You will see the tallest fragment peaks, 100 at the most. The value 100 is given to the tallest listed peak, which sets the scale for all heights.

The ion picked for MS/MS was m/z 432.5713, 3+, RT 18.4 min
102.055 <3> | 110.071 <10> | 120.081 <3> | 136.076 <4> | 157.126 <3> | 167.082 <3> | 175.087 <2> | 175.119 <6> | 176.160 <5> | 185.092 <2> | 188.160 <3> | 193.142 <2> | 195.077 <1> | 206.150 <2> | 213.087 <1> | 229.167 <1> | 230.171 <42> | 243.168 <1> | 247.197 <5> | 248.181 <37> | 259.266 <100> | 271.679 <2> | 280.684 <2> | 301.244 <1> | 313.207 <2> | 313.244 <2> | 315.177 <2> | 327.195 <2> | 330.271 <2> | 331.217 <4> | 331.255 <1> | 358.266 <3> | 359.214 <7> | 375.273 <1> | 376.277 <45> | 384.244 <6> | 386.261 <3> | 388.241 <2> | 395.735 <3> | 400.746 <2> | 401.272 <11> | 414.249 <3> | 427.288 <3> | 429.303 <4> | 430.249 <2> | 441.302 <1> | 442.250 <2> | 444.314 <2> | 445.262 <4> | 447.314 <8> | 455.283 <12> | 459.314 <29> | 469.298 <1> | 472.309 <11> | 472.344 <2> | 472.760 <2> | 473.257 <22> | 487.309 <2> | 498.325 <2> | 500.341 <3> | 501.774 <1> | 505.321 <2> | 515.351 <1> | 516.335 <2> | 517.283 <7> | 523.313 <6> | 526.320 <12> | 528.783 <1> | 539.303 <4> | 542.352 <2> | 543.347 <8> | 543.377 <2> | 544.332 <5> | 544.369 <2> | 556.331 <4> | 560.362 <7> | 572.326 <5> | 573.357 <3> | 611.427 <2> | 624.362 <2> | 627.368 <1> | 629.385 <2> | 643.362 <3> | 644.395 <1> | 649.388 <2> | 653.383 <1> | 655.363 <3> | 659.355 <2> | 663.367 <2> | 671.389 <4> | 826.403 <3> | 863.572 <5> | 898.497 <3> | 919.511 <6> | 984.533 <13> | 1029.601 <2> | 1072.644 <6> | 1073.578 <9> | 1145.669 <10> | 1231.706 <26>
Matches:
- (tmt)-ENVSNM(ox)K(tmt) (prob. 0.99)
Error: -2.8 ppm; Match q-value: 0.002; Protein: Alanine racemase 1 (alr1, P10725); Residues: 21-27; Organism: Bacillus subtilis
Fragment assignments: 102.055: immonium E; 230.171: intact tag; 331.217: a1; 358.266: y1-H2O; 359.214: b1; 376.277: y1; 445.262: a2; 459.314: y2-CH4SO; 473.257: b2; 523.313: y2; 544.332: a3; 572.326: b3; 573.357: y3-CH4SO; 659.355: b4

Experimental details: The sample is from Bacillus subtilis PY79. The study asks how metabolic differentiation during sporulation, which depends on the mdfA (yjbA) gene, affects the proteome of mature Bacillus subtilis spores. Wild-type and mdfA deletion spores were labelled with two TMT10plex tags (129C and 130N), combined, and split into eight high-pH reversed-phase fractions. Sample conditions: strain: PY79; material: mature spores; extract: high pH reversed-phase peptide fraction; fraction: 3. Proteins were proteolysed with trypsin. Instrument of acquisition: Orbitrap Fusion.